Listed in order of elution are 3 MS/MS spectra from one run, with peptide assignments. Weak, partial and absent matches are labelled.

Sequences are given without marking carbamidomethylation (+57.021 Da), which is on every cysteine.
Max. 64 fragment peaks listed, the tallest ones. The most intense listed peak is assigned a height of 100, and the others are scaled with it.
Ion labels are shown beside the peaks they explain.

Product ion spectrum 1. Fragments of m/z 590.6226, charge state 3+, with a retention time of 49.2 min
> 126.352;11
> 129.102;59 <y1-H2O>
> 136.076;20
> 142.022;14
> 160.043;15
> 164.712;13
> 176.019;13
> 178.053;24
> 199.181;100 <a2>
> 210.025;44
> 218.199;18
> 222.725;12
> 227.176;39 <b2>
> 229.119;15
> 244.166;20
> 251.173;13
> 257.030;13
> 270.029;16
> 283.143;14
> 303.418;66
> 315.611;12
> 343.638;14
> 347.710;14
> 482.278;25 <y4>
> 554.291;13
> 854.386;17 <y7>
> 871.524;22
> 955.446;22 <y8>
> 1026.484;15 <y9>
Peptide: LLIDSDSATNEEPTHK
Match probability: 0.90
Close rivals: none close
Modified residues: none; Protein match: DNA helicase (Dvir\GJ10883, B4M466); Taxon: Drosophila virilis; Order not shown by the fragments: I3-S7, N10-E12, P13-K16

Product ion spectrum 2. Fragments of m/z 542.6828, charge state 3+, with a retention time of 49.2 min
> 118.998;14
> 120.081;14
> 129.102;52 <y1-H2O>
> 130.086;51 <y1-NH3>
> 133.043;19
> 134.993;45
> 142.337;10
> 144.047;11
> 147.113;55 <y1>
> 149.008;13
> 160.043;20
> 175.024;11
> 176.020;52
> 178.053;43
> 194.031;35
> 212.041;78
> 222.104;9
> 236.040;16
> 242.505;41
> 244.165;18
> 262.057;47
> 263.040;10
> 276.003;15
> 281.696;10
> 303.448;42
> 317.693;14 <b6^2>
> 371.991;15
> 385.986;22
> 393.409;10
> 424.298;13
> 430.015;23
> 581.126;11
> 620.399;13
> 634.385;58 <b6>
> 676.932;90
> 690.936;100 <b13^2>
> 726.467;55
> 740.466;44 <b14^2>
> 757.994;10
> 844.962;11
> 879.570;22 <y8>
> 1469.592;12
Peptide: LLGRGHLPARPVIVK
Match probability: 0.85
Close rivals: something else (0.15)
Modified residues: none; Protein match: Large ribosomal subunit protein uL15 (Dvir\GJ17732, B4LT63); Taxon: Drosophila virilis; Order not shown by the fragments: L1-H6, P8-I13

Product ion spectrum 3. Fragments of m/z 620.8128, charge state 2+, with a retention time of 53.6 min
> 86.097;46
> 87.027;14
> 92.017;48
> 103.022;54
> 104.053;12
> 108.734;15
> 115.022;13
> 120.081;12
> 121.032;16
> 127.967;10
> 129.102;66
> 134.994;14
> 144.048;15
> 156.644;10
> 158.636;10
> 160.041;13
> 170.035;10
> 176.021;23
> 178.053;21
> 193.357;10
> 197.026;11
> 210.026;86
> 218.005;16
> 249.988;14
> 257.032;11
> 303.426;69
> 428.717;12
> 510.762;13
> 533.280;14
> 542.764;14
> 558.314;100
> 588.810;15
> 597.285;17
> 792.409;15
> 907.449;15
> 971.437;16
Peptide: unassigned

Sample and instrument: Species of origin: Drosophila virilis. Conditions of this sample: treatment: FLAG-only control pull-down; extract: anti-FLAG affinity purification, on-bead tryptic digest. The proteins were cleaved with trypsin. Fragment spectra were generated by HCD and measured on Q Exactive HF.